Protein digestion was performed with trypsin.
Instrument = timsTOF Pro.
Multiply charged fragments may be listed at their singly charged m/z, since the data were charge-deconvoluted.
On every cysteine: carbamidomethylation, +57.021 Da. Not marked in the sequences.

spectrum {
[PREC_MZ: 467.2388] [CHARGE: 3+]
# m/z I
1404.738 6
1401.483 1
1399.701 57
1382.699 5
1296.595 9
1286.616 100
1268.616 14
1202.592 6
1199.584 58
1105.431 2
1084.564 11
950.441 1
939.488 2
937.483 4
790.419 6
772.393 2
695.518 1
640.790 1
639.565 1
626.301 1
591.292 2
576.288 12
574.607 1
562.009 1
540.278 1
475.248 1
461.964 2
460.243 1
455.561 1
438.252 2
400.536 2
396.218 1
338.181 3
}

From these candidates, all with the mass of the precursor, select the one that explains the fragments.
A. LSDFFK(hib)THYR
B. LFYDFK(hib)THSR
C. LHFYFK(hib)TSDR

LSDFFK(hib)THYR, candidate A. In terms of matched b and y ions, the counts are 8 for A, 1 for B and 1 for C.

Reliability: 0.90
Annotation:
338.181  y2
460.243  y6-H2O 2+
475.248  y3
576.288  y4
591.292  y8-H2O 2+
790.419  y5
937.483  y6
1084.564  y7
1199.584  y8
1268.616  y9-H2O
1286.616  y9
1399.701  prec